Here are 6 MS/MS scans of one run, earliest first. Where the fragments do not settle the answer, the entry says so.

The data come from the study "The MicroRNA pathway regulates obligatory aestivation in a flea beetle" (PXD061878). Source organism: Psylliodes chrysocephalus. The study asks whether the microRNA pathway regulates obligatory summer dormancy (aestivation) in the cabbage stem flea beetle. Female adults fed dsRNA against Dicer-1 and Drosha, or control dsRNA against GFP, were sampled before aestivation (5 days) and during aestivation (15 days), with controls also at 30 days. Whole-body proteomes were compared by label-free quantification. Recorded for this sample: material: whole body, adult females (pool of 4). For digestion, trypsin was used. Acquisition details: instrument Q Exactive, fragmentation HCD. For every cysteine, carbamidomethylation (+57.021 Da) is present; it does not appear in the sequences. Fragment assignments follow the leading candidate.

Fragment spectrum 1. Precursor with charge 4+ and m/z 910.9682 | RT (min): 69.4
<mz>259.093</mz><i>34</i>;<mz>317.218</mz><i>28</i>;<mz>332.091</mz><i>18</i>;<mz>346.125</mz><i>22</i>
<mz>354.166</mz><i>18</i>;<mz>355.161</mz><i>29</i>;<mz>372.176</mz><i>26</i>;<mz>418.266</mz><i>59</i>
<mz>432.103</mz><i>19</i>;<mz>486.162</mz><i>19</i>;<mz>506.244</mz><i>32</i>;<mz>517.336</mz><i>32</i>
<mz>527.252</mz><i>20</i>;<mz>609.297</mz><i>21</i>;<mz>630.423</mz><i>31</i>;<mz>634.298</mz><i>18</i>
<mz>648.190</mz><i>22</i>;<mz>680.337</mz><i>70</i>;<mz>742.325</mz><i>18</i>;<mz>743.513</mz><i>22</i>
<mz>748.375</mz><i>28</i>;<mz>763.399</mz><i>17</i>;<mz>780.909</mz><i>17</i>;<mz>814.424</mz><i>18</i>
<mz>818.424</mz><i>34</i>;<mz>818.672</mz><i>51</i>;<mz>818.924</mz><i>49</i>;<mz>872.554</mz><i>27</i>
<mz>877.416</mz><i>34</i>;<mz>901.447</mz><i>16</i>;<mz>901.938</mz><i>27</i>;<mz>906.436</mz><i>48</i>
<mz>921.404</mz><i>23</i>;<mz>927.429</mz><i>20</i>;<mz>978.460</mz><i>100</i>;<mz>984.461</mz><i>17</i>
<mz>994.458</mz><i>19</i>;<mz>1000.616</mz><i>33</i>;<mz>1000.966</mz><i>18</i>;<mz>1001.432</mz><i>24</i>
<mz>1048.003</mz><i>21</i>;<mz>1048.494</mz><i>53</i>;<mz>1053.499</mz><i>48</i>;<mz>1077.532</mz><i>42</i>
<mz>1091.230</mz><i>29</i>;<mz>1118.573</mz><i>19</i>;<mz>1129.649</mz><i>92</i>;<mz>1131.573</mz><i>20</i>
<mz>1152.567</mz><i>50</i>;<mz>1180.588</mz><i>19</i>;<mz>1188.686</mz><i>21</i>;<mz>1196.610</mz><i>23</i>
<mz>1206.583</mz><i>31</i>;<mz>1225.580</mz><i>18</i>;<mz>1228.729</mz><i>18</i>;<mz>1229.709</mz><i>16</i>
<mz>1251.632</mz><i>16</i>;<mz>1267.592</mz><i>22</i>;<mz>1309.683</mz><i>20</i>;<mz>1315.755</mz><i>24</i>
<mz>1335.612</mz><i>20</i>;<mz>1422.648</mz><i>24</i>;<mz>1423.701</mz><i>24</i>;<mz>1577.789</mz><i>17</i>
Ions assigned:
* 317.218 = y3
* 418.266 = y4
* 517.336 = y5
* 630.423 = y6
* 743.513 = y7
* 872.554 = y8
* 1000.616 = y9
* 1129.649 = y10
* 1228.729 = y11
* 1315.755 = y12
* 1577.789 = y14
* 1206.583 = b22++
* 780.909 = y14-NH3++
* 1152.567 = y21-NH3++
* 609.297 = b6-H2O
Best candidate: GPIETEKRASIHAEAPEFVDM[Oxidation]SVEQEILVTGIK picked at isotope +1 (confidence 85%)
Calculated monoisotopic mass: 3638.8502 Da; Species: Psylliodes chrysocephalus; Measured neutral mass: 3639.844 Da (M+1 peak); Stretches of unproven order: G1-V19, D20-M21, G31-K33

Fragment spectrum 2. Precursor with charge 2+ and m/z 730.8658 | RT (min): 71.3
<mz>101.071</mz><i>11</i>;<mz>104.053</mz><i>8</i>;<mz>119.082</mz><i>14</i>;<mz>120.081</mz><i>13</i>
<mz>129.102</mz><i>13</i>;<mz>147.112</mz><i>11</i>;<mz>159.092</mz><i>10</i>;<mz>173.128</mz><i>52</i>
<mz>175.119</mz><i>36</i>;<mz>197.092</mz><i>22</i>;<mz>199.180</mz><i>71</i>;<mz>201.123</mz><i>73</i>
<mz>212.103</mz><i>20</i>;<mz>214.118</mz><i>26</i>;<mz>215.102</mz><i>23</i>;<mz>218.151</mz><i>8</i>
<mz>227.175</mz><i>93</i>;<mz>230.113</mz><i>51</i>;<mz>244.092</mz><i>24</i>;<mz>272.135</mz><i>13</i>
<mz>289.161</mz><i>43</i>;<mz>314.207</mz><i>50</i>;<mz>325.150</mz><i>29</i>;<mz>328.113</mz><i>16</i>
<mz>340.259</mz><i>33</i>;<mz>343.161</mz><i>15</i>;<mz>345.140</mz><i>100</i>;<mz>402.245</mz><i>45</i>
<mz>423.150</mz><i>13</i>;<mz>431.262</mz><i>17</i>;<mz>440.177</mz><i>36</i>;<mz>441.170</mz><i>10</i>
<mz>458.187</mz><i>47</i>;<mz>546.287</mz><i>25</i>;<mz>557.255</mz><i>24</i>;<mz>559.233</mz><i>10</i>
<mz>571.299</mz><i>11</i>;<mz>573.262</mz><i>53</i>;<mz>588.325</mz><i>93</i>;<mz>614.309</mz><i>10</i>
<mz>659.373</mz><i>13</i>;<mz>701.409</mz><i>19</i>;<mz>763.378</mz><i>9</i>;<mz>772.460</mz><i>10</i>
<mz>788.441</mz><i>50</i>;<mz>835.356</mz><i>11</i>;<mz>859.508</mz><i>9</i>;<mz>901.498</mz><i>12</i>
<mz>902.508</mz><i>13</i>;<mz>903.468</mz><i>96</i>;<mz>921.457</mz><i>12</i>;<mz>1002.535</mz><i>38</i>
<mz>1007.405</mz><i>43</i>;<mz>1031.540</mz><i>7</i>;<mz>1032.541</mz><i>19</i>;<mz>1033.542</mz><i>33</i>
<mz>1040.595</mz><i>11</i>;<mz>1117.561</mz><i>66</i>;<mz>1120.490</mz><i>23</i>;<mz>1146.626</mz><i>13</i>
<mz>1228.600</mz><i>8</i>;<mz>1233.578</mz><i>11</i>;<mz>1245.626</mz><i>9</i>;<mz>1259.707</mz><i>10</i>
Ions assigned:
* 147.112 = y1
* 701.409 = y6
* 788.441 = y7
* 903.468 = y8
* 1032.541 = y9
* 1245.626 = y11
* 215.102 = b2
* 557.255 = b5
* 129.102 = y1-H2O
* 1228.600 = y11-NH3
* 614.309 = y11-H2O++
* 197.092 = b2-H2O
* 1033.542 = y9 isotope
Best candidate: DVVNEDSTKEVPK picked at isotope +1 (confidence 98%)
Calculated monoisotopic mass: 1458.7202 Da; Species: Psylliodes chrysocephalus; Measured neutral mass: 1459.717 Da (M+1 peak); Stretches of unproven order: D1-V2, V3-N4, T8-P12

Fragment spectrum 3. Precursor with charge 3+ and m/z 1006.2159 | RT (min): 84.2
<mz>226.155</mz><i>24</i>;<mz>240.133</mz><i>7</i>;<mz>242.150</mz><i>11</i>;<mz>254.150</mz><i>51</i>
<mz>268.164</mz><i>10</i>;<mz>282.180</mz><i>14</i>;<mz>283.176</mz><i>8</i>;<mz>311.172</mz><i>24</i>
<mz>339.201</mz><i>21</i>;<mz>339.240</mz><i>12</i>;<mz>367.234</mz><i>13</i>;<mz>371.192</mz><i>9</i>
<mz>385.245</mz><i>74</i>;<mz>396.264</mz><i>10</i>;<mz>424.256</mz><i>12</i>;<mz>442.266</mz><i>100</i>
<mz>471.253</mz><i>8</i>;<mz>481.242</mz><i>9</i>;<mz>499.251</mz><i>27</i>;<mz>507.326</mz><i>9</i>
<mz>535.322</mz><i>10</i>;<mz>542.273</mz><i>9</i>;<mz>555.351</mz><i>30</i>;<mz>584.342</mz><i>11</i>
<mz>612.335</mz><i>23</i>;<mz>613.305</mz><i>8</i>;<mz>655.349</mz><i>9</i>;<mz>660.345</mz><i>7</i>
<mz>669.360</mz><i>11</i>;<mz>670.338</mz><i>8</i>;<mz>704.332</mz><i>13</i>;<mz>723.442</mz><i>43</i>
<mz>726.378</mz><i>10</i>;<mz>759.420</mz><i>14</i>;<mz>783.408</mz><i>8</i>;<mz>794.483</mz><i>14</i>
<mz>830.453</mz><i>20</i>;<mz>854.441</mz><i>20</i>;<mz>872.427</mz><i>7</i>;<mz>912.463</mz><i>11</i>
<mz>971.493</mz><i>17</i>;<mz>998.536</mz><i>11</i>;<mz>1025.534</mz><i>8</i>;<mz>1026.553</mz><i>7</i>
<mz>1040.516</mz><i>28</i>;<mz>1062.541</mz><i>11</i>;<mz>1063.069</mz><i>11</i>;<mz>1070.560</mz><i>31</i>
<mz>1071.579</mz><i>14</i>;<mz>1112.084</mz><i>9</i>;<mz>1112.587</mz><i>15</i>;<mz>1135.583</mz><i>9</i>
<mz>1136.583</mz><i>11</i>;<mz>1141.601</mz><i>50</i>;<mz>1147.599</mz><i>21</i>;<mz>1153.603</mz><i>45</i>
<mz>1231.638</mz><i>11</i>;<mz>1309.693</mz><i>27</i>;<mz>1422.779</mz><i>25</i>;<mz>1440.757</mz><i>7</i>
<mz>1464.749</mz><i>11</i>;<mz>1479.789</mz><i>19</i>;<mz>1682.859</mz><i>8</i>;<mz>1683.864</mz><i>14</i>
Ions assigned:
* 783.408 = b7
* 1025.534 = b9
Best candidate: NLQQDALNKVTHELVRQVTSPHTMVR picked at isotope +2 (confidence 55%)
Measured neutral mass: 3015.626 Da (M+2 peak)

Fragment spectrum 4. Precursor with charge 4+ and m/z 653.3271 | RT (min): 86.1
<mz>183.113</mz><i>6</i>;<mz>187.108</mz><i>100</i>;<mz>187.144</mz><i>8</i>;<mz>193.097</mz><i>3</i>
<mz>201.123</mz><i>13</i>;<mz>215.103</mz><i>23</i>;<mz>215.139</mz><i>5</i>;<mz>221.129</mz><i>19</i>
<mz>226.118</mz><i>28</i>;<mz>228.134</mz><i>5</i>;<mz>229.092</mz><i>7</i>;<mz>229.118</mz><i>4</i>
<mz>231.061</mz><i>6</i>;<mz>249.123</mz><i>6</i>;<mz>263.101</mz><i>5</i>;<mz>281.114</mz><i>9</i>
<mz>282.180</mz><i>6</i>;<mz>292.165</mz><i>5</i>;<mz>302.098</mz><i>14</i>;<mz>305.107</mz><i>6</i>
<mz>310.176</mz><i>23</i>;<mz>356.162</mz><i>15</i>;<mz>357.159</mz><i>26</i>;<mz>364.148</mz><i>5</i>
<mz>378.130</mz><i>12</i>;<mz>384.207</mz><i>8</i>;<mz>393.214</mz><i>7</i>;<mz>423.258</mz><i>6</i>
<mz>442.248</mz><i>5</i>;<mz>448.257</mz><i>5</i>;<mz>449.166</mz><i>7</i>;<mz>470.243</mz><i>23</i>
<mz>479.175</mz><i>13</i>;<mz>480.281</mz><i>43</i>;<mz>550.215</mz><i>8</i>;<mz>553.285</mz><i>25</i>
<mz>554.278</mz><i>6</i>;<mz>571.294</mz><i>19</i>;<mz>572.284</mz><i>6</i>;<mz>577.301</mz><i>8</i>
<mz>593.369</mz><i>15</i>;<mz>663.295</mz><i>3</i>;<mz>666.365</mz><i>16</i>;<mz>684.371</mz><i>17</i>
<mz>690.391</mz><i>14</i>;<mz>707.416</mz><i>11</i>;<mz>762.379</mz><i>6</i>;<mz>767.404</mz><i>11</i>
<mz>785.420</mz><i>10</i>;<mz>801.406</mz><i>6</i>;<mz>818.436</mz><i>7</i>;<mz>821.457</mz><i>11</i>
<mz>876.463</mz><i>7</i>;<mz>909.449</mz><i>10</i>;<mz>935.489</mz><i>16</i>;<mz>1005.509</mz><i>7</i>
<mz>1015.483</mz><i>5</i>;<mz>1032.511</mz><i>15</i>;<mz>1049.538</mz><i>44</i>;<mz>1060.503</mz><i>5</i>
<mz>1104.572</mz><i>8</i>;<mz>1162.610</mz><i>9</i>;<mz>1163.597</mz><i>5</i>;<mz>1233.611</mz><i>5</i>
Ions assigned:
* 310.176 = y2
* 423.258 = y3
* 480.281 = y4
* 593.369 = y5
* 707.416 = y6
* 821.457 = y7
* 935.489 = y8
* 1049.538 = y9
* 1162.610 = y10
* 215.103 = b2
* 292.165 = y2-H2O
* 690.391 = y6-NH3
* 1032.511 = y9-NH3
* 187.108 = a2
* 187.144 = internal-IT-CO
* 215.139 = internal-IT
* 221.129 = internal-TF-CO
* 226.118 = internal-PQ
* 228.134 = internal-IN
* 229.092 = internal-NN
* 231.061 = internal-DD
* 249.123 = internal-TF
* 263.101 = internal-FD
* 302.098 = internal-DDA
* 357.159 = internal-PQM
* 364.148 = internal-TFD
* 378.130 = internal-FDD
* 449.166 = internal-FDDA
* 470.243 = internal-PQMI
* 479.175 = internal-TFDD
* 571.294 = internal-PQMIT
* 684.371 = internal-PQMITI
Best candidate: DVPQMITITFDDAINNNNIGLYK picked at isotope +1 (confidence 85%)
Calculated monoisotopic mass: 2608.2843 Da; Species: Psylliodes chrysocephalus; Measured neutral mass: 2609.279 Da (M+1 peak); Stretches of unproven order: D1-V2, P3-A13, Y22-K23

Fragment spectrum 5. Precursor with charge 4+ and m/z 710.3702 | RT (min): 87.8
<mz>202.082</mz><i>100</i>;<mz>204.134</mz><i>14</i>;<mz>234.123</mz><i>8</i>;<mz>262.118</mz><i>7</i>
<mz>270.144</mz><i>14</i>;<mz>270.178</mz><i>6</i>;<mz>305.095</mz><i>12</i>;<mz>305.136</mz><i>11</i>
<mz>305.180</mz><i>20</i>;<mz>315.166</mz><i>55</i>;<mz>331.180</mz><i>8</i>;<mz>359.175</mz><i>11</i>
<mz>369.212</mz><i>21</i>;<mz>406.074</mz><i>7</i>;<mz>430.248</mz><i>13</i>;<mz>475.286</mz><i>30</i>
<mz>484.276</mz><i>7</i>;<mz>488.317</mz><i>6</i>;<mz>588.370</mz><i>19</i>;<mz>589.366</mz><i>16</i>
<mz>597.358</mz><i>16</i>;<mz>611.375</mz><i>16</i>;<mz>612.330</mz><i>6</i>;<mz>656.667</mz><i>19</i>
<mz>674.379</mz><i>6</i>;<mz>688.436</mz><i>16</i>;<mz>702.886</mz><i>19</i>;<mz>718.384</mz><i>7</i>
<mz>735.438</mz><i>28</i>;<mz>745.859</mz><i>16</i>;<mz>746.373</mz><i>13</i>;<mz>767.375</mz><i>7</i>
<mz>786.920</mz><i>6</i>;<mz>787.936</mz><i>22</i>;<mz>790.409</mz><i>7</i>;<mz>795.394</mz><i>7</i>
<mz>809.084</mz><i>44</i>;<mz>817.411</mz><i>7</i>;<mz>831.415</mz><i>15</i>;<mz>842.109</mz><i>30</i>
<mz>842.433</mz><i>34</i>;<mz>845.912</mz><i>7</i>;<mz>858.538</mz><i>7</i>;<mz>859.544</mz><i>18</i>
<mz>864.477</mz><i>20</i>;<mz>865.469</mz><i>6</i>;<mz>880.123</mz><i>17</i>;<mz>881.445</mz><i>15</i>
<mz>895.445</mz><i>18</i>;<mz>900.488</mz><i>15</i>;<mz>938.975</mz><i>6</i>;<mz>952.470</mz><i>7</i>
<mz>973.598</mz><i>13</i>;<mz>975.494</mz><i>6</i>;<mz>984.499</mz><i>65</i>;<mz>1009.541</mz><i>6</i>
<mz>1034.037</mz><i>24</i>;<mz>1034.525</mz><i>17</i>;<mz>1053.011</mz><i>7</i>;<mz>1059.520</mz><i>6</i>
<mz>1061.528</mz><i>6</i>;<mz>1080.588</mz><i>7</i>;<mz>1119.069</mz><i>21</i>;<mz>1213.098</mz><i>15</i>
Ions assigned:
* 204.134 = y2
* 305.180 = y3
* 475.286 = y5
* 588.370 = y6
* 735.438 = y7
* 984.499 = y18++
* 1034.037 = y19++
* 202.082 = b2
* 315.166 = b3
* 975.494 = y18-H2O++
* 270.178 = internal-LVG
* 359.175 = internal-GMGI
Best candidate: SNLVGMGIVPLQFLPGQNAEFLGLTGK with a potassium ion in place of a proton (+37.956 Da) (unlocalised) (confidence 40%)
Measured neutral mass: 2837.452 Da

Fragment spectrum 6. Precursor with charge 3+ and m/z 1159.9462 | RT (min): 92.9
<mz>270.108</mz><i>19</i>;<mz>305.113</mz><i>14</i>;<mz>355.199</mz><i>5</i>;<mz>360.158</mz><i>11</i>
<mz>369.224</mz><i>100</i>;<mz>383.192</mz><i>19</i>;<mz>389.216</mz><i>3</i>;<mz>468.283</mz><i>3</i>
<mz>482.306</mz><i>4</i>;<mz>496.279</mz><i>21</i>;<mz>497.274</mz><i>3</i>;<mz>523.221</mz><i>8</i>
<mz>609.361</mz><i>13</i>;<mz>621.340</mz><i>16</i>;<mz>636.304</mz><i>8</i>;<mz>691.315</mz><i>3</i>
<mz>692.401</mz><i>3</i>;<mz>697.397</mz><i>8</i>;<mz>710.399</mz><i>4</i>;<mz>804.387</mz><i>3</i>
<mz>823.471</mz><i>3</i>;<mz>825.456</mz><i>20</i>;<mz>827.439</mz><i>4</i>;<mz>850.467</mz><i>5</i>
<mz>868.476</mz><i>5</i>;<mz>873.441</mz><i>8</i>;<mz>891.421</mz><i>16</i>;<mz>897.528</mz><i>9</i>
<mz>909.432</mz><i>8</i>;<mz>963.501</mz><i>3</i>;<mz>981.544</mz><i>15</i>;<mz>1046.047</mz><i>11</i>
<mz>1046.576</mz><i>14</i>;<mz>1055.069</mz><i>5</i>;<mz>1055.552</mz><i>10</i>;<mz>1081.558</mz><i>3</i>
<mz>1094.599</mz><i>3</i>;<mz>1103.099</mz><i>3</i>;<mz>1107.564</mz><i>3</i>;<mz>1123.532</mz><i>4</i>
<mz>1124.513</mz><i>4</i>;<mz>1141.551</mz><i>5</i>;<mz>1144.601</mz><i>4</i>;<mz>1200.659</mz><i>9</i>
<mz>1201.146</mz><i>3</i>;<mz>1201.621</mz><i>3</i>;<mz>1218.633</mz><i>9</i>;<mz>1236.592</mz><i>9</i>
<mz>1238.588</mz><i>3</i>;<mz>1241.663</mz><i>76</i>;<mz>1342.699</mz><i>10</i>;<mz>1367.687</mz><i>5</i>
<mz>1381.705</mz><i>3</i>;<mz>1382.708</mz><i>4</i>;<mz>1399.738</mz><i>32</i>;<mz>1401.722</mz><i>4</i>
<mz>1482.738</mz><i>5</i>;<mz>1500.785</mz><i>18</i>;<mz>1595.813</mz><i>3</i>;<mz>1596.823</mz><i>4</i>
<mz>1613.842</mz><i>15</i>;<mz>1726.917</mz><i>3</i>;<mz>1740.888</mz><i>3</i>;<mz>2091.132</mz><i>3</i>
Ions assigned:
* 369.224 = y3
* 482.306 = y4
* 697.397 = y6
* 825.456 = y8
* 981.544 = y10
* 1144.601 = y11
* 1241.663 = y12
* 621.340 = y12++
* 1342.699 = y13
* 1399.738 = y14
* 1500.785 = y15
* 1613.842 = y16
* 1726.917 = y17
* 1055.069 = y21++
* 360.158 = b3
* 523.221 = b4
* 636.304 = b5
* 909.432 = b8
* 1367.687 = b12
* 1381.705 = y14-H2O
* 1382.708 = y14-NH3
* 1596.823 = y16-NH3
* 2091.132 = y21-H2O
* 1046.047 = y21-H2O++
* 1103.099 = y22-NH3++
* 891.421 = b8-H2O
* 1123.532 = b10-H2O
* 1236.592 = b11-H2O
* 270.108 = internal-PGD
* 383.192 = internal-LPGD
* 496.279 = internal-PGDLI
* 609.361 = internal-PGDLIL
Best candidate: MVEYLSSVMTLLPGDLILTGTPYGVGASQIPPR picked at isotope +2 (confidence 99%)
Calculated monoisotopic mass: 3474.8143 Da; Species: Psylliodes chrysocephalus; Measured neutral mass: 3476.817 Da (M+2 peak); Stretches of unproven order: M1-E3, S6-V8, M9-L12, P13-L16, G24-V25, G26-A27, S28-Q29, P31-R33